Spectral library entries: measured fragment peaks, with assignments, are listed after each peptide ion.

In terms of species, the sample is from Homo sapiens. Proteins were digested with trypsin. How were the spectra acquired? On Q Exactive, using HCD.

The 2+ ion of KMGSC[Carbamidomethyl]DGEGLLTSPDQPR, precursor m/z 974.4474
108.269 20
108.325 13
126.054 11
129.102 51
138.055 23
175.119 17 y1
204.087 28
272.172 30 y2
400.230 100 y3
612.309 68 y5
644.425 14
679.252 65 b6
699.341 66 y6
715.325 13
800.388 71 y7
852.436 11
865.318 26 b8
913.472 65 y8
953.988 21
956.928 14
964.956 11
965.441 48 parent-18^2
1026.556 19 y9
1035.414 27 b10
1083.578 72 y10
1148.503 30 b11
1212.604 14
1249.560 20 b12
1250.538 13
1264.579 22
1269.642 88 y12
1336.590 23 b13
1384.667 25 y13
1385.648 11
1544.705 16 y14
1548.665 41 b15
1631.707 14
1676.694 11
1688.753 51 y16
1819.792 22 y17
Confidence: 0.99

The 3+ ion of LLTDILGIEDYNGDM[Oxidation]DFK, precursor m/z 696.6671
102.055 27 Imm-E
120.081 27 Imm-F
129.102 16 y1-18
136.075 100 Imm-Y
143.118 24 LG-28 internal
147.112 18 y1
171.113 16 LG internal
185.165 47
199.180 50 a2
213.160 19
217.081 14 TD internal
227.175 32 b2
245.077 19 ED internal
251.102 14
294.180 23 y2
330.165 38 LTD internal
443.249 30 b4
556.242 15 y4
556.332 20 b5
582.299 19
613.356 23
664.290 18 y6-64
708.428 17 b7-18
726.437 27 b7
728.290 46 y6
730.683 15
768.377 19
778.333 26 y7-64
801.400 15
820.380 17
842.334 48 y7
858.752 56
912.940 35
981.467 48
1005.395 19 y8
1031.001 17
1056.427 15 y9-64
1095.525 28
1120.418 20 y9
1249.464 17 y10
Confidence: 0.99